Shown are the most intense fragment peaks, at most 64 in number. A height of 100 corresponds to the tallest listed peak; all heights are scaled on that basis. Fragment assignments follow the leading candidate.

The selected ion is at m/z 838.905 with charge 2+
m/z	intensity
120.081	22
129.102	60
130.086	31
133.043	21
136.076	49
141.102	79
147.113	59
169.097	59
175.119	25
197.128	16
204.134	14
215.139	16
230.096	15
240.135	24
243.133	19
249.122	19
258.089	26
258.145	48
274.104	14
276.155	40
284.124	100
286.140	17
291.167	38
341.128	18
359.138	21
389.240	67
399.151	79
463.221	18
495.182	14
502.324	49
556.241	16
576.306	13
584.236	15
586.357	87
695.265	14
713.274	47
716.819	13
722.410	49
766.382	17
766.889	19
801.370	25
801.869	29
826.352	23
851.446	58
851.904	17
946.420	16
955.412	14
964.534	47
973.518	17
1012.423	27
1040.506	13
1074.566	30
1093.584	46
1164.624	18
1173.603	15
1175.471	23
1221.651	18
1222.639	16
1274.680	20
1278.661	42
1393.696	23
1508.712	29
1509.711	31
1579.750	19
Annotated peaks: 147.113 [y1], 276.155 [y2], 389.240 [y3], 502.324 [y4], 722.410 [y6], 851.446 [y7], 964.534 [y8], 1093.584 [y9], 1164.624 [y10], 1278.661 [y12], 1393.696 [y13], 1508.712 [y14], 1579.750 [y15], 169.097 [b2], 284.124 [b3], 399.151 [b4], 584.236 [b7], 713.274 [b8], 826.352 [b9], 1012.423 [b11], 129.102 [y1-H2O], 130.086 [y1-NH3], 258.145 [y2-H2O], 495.182 [b6-H2O], 695.265 [b8-H2O], 141.102 [a2], 215.139 [internal EI-CO], 243.133 [internal EI], 463.221 [internal IEGY], 136.076 [imm(Y)], 1509.711 [y14 13C]
Candidate: PADDGGAEIEGYILEK
Confidence: 99%
Modifications: none
Chemical formula: C73H113N17O28
Calculated monoisotopic mass: 1675.7941 Da
Explained intensity: 64%
Backbone bonds with an ion: 14 of 15
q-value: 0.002

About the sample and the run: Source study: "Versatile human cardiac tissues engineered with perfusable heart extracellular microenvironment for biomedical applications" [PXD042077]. This sample is of Sus scrofa domesticus origin. Sample details: material: decellularized heart extracellular matrix hydrogel. Digestion: trypsin. Instrument: Q Exactive HF; fragmentation: HCD.